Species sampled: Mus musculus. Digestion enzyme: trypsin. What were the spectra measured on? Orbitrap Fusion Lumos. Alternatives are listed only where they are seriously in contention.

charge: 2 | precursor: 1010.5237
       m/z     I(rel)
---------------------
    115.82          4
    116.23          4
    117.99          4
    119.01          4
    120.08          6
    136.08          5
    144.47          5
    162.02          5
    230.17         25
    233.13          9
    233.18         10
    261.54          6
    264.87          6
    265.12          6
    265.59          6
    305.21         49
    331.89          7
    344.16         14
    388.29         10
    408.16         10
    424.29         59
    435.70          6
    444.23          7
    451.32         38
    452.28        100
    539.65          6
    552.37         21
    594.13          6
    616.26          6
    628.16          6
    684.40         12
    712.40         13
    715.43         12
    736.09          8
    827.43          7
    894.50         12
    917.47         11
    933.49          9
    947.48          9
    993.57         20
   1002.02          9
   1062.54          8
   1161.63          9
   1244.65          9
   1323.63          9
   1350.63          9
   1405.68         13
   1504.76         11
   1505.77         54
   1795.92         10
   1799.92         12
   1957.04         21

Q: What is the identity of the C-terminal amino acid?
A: Lysine, i.e. K.

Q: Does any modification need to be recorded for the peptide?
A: Yes, it has a TMTpro tag on the N-terminus, oxidation on M4, dioxidation on W7 and a TMTpro tag on K10.

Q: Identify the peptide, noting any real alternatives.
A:
1. [TMTpro]-FPYM[Oxidation]VEW[Dioxidation]YTK[TMTpro] [good]

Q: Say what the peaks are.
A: 120.08 [immonium F], 136.08 [immonium Y], 265.12 [int YT], 305.21 [tag ion], 408.16 [int PYM[Oxidation]], 424.29 [a1], 451.32 [y1], 452.28 [b1], 552.37 [y2], 684.40 [a3], 712.40 [b3], 715.43 [y3], 894.50 [b5-CH4SO], 933.49 [y4], 1002.02 [precursor-NH3++], 1062.54 [y5], 1244.65 [y7-CH4SO], 1504.76 [y9-CH4SO]

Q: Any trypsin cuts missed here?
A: No site was missed.

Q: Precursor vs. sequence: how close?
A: +1.0 ppm, based on a calculated m/z of 1010.5227.